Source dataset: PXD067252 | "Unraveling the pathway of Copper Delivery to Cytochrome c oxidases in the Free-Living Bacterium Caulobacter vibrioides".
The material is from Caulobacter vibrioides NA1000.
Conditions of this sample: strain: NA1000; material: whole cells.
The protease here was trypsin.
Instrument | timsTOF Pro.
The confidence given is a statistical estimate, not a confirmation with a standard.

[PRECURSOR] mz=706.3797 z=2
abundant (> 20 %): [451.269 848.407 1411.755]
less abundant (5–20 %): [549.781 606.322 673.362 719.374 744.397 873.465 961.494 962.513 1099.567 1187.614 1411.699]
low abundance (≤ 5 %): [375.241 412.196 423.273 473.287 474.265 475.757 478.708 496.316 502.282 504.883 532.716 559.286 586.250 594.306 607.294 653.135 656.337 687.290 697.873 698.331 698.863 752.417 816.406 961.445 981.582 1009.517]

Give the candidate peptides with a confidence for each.
TVLHLESAADISR
P(correct): 99%
Close rivals: nothing close

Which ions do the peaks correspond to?
precursor (1411.76), b4 (451.27), y8 (848.41), y9 (961.49), y11 2+ (606.32), y10 2+ (549.78), y7 (719.37), precursor-NH3 2+ (697.87), a4 (423.27), y3 (375.24)

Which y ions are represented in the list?
y3, y7, y8, y9, y10 and y11.

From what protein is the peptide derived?
Uncharacterized protein (CCNA_02363, A0A0H3CAG7), residues 46 to 58.

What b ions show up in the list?
b4.